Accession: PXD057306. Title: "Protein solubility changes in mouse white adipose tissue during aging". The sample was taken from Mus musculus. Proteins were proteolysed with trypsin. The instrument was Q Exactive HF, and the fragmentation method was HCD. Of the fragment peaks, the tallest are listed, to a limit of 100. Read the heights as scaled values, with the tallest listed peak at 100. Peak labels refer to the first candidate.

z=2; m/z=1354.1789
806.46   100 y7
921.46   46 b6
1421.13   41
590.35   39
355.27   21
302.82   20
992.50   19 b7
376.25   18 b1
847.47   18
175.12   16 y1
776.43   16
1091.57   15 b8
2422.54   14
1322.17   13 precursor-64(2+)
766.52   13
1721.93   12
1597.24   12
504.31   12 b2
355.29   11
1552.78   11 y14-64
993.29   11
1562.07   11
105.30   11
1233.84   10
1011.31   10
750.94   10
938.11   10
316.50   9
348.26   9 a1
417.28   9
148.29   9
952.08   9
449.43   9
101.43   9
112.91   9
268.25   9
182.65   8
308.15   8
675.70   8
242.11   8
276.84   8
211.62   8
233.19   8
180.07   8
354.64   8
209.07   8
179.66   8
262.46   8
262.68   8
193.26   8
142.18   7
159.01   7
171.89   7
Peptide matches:
1. (+304.21)-AQSSQDAVSSM(+15.99)NLFDLGGQYLR - probable
PTMs: a TMTpro tag on the N-terminus and oxidation on M11
Elemental formula: C109[13C]7H184N30[15N]2O40S
Calculated monoisotopic mass: 2706.3244 Da
Share of listed intensity explained: 34%
Backbone bonds with an ion: 7 of 21
From protein: Poly(U)-binding-splicing factor PUF60 (Puf60, Q3UEB3)
Position in protein: 282-303
Species: Mus musculus